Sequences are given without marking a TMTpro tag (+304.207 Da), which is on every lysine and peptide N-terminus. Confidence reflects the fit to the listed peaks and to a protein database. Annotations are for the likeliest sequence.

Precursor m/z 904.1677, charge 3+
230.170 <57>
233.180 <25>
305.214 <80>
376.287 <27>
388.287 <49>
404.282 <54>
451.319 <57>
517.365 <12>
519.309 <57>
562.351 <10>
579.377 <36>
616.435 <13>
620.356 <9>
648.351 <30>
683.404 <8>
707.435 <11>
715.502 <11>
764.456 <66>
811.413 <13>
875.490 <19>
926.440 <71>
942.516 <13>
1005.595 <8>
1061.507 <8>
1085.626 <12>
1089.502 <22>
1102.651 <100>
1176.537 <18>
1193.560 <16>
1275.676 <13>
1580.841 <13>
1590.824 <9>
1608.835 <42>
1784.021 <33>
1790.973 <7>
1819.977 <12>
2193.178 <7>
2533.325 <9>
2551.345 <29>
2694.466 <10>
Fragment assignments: 1102.651 y7+, 305.214 intact tag, 926.440 b5+, 764.456 y4+, 451.319 y1+, 519.309 b2+, 404.282 b1+, 1608.835 b8+, 579.377 y2+, 648.351 b3+, 376.287 a1+, 1089.502 b6+, 875.490 y5-NH3+, 1176.537 b7+, 1580.841 a8+, 811.413 b4+, 1085.626 y7-NH3+, 707.435 y3+, 562.351 y2-NH3+, 620.356 a3+, 1590.824 b8-H2O+, 683.404 int(YSK), 1005.595 y6+, 1061.507 a6+
Peptide matches:
  VDEYDYSKPIQGQQK 99%
Chemical formula: C103[13C]21H195N23[15N]6O37 | Calculated mass: 2709.4795 Da | Precursor error: +0.6 ppm | Matched intensity: 71% | Backbone bonds with an ion: 13 of 14 | Precursor neutral mass: 2709.481 Da | Order taken from the database: I10-Q11

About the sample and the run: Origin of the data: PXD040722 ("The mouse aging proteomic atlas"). Biological source: Mus musculus. Conditions of this sample: strain: C57BL/6J; genotype: wild type; mixed in run: ages 6, 15, 24 and 30 months. Digestion was done with trypsin. Recorded on Orbitrap Fusion Lumos.